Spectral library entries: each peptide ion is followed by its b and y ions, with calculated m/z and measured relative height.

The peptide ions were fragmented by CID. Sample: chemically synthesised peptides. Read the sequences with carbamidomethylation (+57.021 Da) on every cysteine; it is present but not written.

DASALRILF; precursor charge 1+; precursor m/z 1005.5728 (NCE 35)
345.140 1 b4
392.254 1 y3
458.225 2 b5
548.355 1 y4
614.326 10 b6
661.440 1 y5
727.410 6 b7
732.477 2 y6
819.509 3 y7
840.494 14 b8
890.546 100 y8

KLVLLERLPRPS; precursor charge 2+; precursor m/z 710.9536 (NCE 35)
203.103 1 y2
242.186 2 b2
341.255 3 b3
359.204 1 y3
363.224 3 y6(2+)
454.339 6 b4
456.257 20 y4
483.329 1 b8(2+)
484.288 2 y8(2+)
531.855 2 b9(2+)
540.830 4 y9(2+)
567.423 9 b5
569.341 17 y5
590.364 7 y10(2+)
609.906 100 b10(2+)
646.906 7 y11(2+)
658.432 46 b11(2+)
696.465 26 b6
725.442 31 y6
852.567 16 b7
854.484 3 y7
965.651 15 b8
967.568 4 y8
1062.703 1 b9
1080.652 6 y9
1179.721 2 y10
1218.804 1 b10
1292.805 1 y11

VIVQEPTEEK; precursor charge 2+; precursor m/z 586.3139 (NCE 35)
213.160 31 b2
276.155 5 y2
302.153 2 y5(2+)
312.228 14 b3
366.674 1 y6(2+)
405.198 1 y3
430.703 3 y7(2+)
440.287 11 b4
480.238 88 y8(2+)
506.246 1 y4
536.780 8 y9(2+)
569.329 21 b5
603.298 36 y5
666.382 1 b6
732.341 45 y6
767.430 2 b7
860.400 51 y7
896.472 5 b8
959.468 100 y8
1025.515 3 b9
1072.552 1 y9

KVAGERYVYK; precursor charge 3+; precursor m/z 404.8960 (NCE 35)
147.113 3 y1
205.126 1 y3(2+)
228.171 1 b2
243.140 1 b5(2+)
286.658 1 y4(2+)
299.208 1 b3
310.176 2 y2
321.190 1 b6(2+)
356.229 1 b4
364.708 4 y5(2+)
409.245 1 y3
429.229 1 y6(2+)
452.256 2 b8(2+)
457.740 3 y7(2+)
485.272 1 b5
493.259 46 y8(2+)
542.793 100 y9(2+)
572.308 1 y4
641.373 1 b6
728.409 1 y5
804.436 1 b7
857.452 1 y6
903.505 1 b8
914.473 1 y7
985.510 1 y8

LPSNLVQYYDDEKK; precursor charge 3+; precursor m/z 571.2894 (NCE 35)
202.629 1 y3(2+)
211.144 4 b2
260.142 1 y4(2+)
275.208 4 y2
298.176 1 b3
317.656 1 y5(2+)
399.187 3 y6(2+)
404.250 1 y3
412.219 3 b4
480.719 6 y7(2+)
519.277 3 y4
525.303 6 b5
544.748 4 y8(2+)
594.283 5 y9(2+)
624.372 6 b6
634.304 11 y5
650.825 4 y10(2+)
707.846 5 y11(2+)
751.362 68 y12(2+)
752.430 16 b7
783.378 1 b13(2+)
797.368 11 y6
799.888 100 y13(2+)
915.493 4 b8
960.431 9 y7
1078.557 1 b9
1088.490 3 y8
1187.558 1 y9
1193.584 1 b10
1300.642 1 y10
1308.611 1 b11
1414.685 1 y11
1437.653 1 b12
1501.717 1 y12

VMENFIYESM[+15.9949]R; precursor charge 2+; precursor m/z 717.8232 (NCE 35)
231.116 4 b2
322.154 3 y2
351.150 1 y5(2+)
360.159 4 b3
407.692 1 y6(2+)
409.186 21 y3
474.202 8 b4
481.226 1 y7(2+)
538.229 32 y4
538.247 32 y8(2+)
602.769 6 y9(2+)
621.270 19 b5
668.289 8 y10(2+)
701.292 100 y5
734.354 13 b6
814.376 55 y6
897.417 8 b7
961.445 17 y7
1026.460 7 b8
1075.488 16 y8
1113.492 1 b9
1204.530 19 y9
1260.527 1 b10
1335.571 1 y10

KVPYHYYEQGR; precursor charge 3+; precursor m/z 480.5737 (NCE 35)
175.119 1 y1
228.171 3 b2
232.140 1 y2
244.647 1 b4(2+)
245.124 1 y4(2+)
313.176 4 b5(2+)
325.223 1 b3
360.199 3 y3
394.708 5 b6(2+)
408.188 6 y6(2+)
476.717 1 y7(2+)
488.287 1 b4
489.242 7 y4
540.761 1 b8(2+)
558.249 3 y8(2+)
604.790 1 b9(2+)
606.775 100 y9(2+)
625.346 5 b5
633.301 1 b10(2+)
652.305 14 y5
656.309 24 y10(2+)
788.409 1 b6
815.368 9 y6
952.427 2 y7
1080.515 1 b8
1115.490 1 y8
1212.543 1 y9

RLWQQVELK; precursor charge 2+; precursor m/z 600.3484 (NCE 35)
260.197 26 y2
270.192 5 b2
292.669 2 b4(2+)
308.687 1 y5(2+)
356.698 8 b5(2+)
389.239 9 y3
406.232 5 b6(2+)
456.272 14 b3
465.756 2 y7(2+)
470.754 12 b7(2+)
488.308 6 y4
522.298 3 y8(2+)
527.296 5 b8(2+)
584.330 22 b4
616.366 10 y5
712.389 20 b5
744.425 4 y6
811.457 26 b6
930.504 3 y7
940.500 100 b7
1043.588 5 y8
1053.584 50 b8